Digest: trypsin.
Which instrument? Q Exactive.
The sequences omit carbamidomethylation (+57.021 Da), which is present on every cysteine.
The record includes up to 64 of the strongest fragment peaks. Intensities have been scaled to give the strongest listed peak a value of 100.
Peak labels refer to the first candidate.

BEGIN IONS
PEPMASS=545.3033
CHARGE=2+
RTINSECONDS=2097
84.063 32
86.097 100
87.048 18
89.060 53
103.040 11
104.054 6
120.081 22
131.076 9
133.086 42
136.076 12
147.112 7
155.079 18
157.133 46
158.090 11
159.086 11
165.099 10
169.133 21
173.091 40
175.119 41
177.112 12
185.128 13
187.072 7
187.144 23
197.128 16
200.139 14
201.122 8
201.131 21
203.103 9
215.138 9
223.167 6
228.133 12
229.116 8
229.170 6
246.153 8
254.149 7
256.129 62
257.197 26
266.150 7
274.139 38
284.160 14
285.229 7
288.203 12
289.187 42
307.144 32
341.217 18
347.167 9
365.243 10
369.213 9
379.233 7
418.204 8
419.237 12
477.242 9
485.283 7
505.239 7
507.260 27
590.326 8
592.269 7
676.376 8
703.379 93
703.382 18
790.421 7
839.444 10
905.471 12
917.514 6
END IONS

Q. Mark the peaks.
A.
- 86.097: imm L/I
- 147.112: y1
- 155.079: b2-H2O
- 173.091: b2
- 256.129: b3-H2O
- 266.150: int. PVS-H2O
- 274.139: b3
- 284.160: int. PVS
- 307.144: y2
- 369.213: b4-H2O
- 507.260: y4
- 703.382: y6
- 917.514: y8

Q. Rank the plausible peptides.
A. TATIPVSLCK, 0.99

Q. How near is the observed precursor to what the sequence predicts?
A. The theoretical value, m/z 545.3023, yields a relative error of +1.9 ppm.

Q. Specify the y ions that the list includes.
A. y1, y2, y4, y6 and y8.

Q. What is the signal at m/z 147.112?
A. m/z 147.112 represents y1, namely the last residue (K), charge 1+.